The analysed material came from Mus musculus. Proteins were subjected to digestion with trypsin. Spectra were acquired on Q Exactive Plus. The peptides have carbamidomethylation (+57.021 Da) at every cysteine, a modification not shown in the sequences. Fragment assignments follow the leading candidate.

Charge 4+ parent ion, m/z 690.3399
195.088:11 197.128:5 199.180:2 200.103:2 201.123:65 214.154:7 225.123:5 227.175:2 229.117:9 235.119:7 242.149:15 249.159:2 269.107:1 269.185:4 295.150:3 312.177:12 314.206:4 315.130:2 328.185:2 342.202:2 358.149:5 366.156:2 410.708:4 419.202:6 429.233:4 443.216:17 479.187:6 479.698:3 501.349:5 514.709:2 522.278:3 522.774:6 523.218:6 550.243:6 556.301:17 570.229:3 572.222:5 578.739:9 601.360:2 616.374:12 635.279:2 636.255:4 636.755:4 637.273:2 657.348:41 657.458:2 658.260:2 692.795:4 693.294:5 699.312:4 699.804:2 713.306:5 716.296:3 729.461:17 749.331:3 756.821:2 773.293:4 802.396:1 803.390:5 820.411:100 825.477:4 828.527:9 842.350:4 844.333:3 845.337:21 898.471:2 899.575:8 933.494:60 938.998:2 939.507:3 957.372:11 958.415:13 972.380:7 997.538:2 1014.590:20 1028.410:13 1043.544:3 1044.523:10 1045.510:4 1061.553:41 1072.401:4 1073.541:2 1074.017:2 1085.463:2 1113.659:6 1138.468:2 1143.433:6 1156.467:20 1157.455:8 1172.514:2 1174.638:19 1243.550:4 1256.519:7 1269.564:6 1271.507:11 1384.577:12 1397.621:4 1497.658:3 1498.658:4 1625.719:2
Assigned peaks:
312.177,y2
443.216,y3
556.301,y4
657.348,y5
820.411,y6
410.708,y6^2
933.494,y7
1061.553,y8
1174.638,y9
201.123,b2
314.206,b3
429.233,b4
295.150,y2-NH3
802.396,y6-H2O
803.390,y6-NH3
1043.544,y8-H2O
1044.523,y8-NH3
522.278,y8-H2O^2
199.180,internal-LL-CO
200.103,internal-AQ
214.154,internal-QL-CO
227.175,internal-LL
229.117,internal-LD
235.119,internal-PH
242.149,internal-QL
269.107,internal-HM
315.130,internal-DAQ
342.202,internal-LLD
366.156,internal-PHM
419.202,internal-PSPH
550.243,internal-PSPHM
658.260,internal-PHMYE
713.306,internal-PSPHMY
773.293,internal-PHMYED
Possible identities:
  SLLDPSPHMYEDAQLQIYTLMHR [99%]
Molecular formula: C122H188N32O37S2
Calculated mass: 2757.3255 Da
Error: +1.8 ppm
Matched intensity: 56%
From protein: Regulator of G-protein signaling 17 (Rgs17, Q9QZB0)
Location: 162-184
Taxon: Mus musculus
Measured neutral mass: 2757.330 Da
Likely also present: GHYTEGAELVDAVLDVVRK/3 at m/z 691.03, with b2 195.088, b3 358.149, y4 501.349, y5 616.374, b7 716.296, y6 729.461, y7 828.527, b8 845.337, y9 1014.590, y10 1113.659, b11 1172.514, b12 1243.550